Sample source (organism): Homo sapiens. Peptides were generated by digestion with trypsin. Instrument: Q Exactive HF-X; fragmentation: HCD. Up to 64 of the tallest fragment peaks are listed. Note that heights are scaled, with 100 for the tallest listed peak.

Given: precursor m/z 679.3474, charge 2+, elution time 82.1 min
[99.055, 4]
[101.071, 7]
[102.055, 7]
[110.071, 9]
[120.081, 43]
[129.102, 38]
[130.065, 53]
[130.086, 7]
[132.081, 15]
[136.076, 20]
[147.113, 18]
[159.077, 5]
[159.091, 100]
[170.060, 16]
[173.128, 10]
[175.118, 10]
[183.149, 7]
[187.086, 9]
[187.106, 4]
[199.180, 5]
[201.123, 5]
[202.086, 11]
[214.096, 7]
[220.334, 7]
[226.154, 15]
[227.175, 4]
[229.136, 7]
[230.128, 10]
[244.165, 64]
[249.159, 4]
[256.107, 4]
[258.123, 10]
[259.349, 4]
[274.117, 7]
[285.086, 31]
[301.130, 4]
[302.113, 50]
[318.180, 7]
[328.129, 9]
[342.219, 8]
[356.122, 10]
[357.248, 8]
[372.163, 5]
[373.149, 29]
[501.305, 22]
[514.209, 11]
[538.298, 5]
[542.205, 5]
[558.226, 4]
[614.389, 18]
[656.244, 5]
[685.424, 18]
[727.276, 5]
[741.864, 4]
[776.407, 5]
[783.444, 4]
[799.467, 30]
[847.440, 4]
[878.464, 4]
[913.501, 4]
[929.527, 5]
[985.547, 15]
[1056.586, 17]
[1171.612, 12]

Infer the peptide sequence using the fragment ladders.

With a charge of 2+, the precursor at m/z 679.3474 amounts to 1356.680 Da as a neutral molecule.

We read the y series from the C-terminus, starting from water plus a proton (19.018):
y1 147.113: +128.095 = K
y2 244.165: +97.052 = P
y3 357.248: +113.083 = L/I
y5 501.305: +144.057 = a gap consistent with G + S
y6 614.389: +113.084 = L/I
y7 685.424: +71.035 = A
y8 799.467: +114.043 = N
y9 985.547: +186.080 = W
y10 1056.586: +71.039 = A
y11 1171.612: +115.026 = D
Remainder from the last y ion to MH+: 186.08 = W

b ladder from the N-terminus, baseline proton = 1.007:
b2 302.113: +301.106 = a gap consistent with D + W
b3 373.149: +71.036 = A

Combined: WDAWNAL(144.057 Da)LPK. These steps give only the mass of each gap. Read L as L or I.

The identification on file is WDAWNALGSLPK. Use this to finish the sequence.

The gap of 144.057 is GS, calculated 144.053.
The peptide's calculated mass is 1356.683 Da.

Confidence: 0.99
Interpreted peaks:
mz,ion
159.091,W immonium
244.165,y2
302.113,b2
129.102,y1-18
799.467,y8
373.149,b3
501.305,y5
685.424,y7
147.113,y1
614.389,y6
1056.586,y10
985.547,y9
226.154,y2-18
1171.612,y11
230.128,int(AW-28)
173.128,int(SL-28)
258.123,int(AW)
357.248,y3
274.117,a2
130.086,y1-17
656.244,b5-17
201.123,int(SL)
727.276,b6-17
301.130,int(WN)